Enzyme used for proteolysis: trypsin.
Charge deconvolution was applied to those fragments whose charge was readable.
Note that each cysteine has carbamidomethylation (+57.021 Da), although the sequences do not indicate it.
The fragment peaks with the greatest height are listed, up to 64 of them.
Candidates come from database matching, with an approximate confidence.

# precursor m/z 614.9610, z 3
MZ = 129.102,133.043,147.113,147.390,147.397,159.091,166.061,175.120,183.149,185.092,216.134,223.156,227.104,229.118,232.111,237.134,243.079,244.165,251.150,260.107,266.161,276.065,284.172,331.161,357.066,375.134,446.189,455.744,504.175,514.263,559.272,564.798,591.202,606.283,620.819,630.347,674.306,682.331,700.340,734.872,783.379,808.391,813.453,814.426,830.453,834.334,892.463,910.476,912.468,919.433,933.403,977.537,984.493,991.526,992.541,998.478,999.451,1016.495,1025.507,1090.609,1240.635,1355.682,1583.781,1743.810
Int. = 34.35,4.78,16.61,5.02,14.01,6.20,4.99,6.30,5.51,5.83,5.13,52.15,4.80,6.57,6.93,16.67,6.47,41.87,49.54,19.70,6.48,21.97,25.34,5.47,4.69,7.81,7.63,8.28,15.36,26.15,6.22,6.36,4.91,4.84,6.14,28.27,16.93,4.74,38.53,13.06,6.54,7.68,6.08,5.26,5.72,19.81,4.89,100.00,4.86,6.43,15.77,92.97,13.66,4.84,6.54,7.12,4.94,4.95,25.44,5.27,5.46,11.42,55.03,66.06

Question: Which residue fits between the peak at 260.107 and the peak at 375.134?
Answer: Subtraction gives 115.027, which matches the residue mass of aspartate (D) (115.027).

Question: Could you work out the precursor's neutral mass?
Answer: In daltons, 1841.861, from (m/z − 1.00728) × 3.

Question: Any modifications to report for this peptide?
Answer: No.

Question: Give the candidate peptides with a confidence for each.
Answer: {"VCDLDSKDPLWTEHK": "99%"}

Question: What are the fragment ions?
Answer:
129.102 → y1-H2O+
133.043 → imm(C(cam))
147.113 → y1+
159.091 → imm(W)
216.134 → int(SK)
229.118 → int(DL)
232.111 → a2+
260.107 → b2+
266.161 → y2-H2O+
276.065 → int(CD)
284.172 → y2+
331.161 → int(DSK)
375.134 → b3+
446.189 → int(DSKD)
455.744 → y7++
504.175 → int(CDLD)
514.263 → y4+
620.819 → y10++
682.331 → y5-H2O+
700.340 → y5+
734.872 → y12++
783.379 → y13-H2O++
892.463 → y7-H2O+
910.476 → y7+
933.403 → b8+
1025.507 → y8+
1240.635 → y10+
1355.682 → y11+
1583.781 → y13+
1743.810 → y14+

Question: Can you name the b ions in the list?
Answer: b2, b3 and b8.

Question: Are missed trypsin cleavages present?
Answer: The number of missed sites is 1: after K7.

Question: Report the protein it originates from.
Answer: Protein sly1 homolog (LOC113497207, A0A7E5VWE7, Trichoplusia ni), residues 300 to 314.